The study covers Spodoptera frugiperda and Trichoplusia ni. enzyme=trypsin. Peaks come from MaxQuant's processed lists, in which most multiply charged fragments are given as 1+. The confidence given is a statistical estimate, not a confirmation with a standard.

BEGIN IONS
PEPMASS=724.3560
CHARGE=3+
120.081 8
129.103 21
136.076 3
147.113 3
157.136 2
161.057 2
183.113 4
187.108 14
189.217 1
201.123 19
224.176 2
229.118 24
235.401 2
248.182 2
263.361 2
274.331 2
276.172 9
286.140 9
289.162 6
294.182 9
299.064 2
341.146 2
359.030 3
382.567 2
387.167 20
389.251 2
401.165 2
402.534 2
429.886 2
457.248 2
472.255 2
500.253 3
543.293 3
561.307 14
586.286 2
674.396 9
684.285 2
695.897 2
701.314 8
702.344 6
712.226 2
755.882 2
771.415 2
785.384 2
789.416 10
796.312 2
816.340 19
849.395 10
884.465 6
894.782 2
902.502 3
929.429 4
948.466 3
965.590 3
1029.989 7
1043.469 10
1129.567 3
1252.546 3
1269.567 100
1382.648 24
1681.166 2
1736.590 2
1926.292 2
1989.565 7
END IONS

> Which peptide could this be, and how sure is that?
IDLGDFKLPENLN(+0.98)DEYFK
Probability correct: 98%

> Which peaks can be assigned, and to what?
| m/z | ion |
|---|---|
| 147.113 | y1 |
| 294.182 | y2 |
| 457.248 | y3 |
| 586.286 | y4 |
| 701.314 | y5 |
| 816.340 | y6 |
| 929.429 | y7 |
| 1043.469 | y8 |
| 1269.567 | y10 |
| 1382.648 | y11 |
| 755.882 | y12(2+) |
| 229.118 | b2 |
| 789.416 | b7 |
| 902.502 | b8 |
| 129.103 | y1-18 |
| 276.172 | y2-18 |
| 684.285 | y5-17 |
| 1252.546 | y10-17 |
| 849.395 | b15-17(2+) |
| 201.123 | a2 |
| 286.140 | int(DLG) |
| 341.146 | int(PEN) |
| 401.165 | int(DLGD) |
| 120.081 | Imm-F |
| 136.076 | Imm-Y |

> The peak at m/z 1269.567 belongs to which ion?
m/z: 1269.567 | Ion: y10 | Description: the last 10 residues (PENLNDEYFK), charge 1+